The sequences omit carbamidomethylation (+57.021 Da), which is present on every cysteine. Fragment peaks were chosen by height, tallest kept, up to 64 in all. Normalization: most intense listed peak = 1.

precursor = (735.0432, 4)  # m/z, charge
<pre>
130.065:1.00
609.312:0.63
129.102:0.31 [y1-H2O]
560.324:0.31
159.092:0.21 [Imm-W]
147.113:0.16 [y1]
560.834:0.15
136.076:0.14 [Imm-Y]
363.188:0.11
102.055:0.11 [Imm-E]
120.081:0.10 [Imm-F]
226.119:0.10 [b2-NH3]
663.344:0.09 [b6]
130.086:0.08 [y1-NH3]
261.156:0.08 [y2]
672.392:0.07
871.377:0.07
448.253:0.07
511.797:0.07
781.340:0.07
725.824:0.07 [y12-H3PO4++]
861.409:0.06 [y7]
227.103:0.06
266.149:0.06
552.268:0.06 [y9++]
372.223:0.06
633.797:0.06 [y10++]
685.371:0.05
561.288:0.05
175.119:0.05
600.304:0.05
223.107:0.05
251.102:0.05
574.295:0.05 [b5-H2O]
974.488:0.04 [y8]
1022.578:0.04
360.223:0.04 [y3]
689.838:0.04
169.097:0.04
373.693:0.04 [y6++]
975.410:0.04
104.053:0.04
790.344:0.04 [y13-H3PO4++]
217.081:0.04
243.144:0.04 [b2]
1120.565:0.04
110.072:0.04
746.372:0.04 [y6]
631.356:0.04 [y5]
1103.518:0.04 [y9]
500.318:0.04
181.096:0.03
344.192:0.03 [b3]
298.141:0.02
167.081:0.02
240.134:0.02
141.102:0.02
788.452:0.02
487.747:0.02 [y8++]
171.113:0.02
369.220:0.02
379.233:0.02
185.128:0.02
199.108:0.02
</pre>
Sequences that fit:
1. KNTFTAWS(+79.97)DEES(+79.97)DYEIDDRDVNK - fairly high
Precursor mass error: +0.3 ppm; Species: Homo sapiens; Measured neutral mass: 2936.144 Da; Residues whose order the peaks leave open: K1-N2, F4-A6, W7-D13, R19-D20

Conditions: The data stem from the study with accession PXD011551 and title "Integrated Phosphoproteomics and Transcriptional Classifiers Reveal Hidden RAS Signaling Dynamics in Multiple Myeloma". Biological source: Homo sapiens. Sample conditions: health: multiple myeloma; strain: AMO-1; extract: phosphopeptide enrichment (Fe3+-IMAC). The protease here was trypsin. Acquired on Q Exactive Plus with HCD.